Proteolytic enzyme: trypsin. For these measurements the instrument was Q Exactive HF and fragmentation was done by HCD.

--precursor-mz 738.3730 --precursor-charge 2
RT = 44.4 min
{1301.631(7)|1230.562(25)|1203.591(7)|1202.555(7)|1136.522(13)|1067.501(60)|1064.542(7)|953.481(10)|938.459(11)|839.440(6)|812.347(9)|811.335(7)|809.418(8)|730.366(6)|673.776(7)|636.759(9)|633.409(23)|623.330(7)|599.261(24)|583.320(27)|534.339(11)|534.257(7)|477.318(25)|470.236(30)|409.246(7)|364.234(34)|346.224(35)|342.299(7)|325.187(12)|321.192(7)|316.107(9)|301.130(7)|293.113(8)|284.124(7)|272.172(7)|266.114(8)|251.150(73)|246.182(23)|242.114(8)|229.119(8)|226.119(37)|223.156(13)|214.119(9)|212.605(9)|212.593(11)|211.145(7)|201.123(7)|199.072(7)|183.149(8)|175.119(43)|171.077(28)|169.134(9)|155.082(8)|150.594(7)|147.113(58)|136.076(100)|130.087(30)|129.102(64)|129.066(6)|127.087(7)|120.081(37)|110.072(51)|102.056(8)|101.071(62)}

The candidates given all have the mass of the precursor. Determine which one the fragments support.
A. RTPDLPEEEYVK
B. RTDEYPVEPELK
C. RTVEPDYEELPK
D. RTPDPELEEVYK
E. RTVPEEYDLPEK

The answer is A, RTPDLPEEEYVK. Matching the b and y ions to the spectrum gives 10 for A, 1 for B, 2 for C, 7 for D and 2 for E.

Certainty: very strong, 99%
Assigned peaks:
- E immonium, 102.056
- y1-H2O, 129.102
- y1-NH3, 130.087
- Y immonium, 136.076
- y1, 147.113
- y2, 246.182
- y3, 409.246
- b4, 470.236
- b9++, 534.257
- b5, 583.320
- b7, 809.418
- b8, 938.459
- b9, 1067.501
- b10, 1230.562
- y11-H2O, 1301.631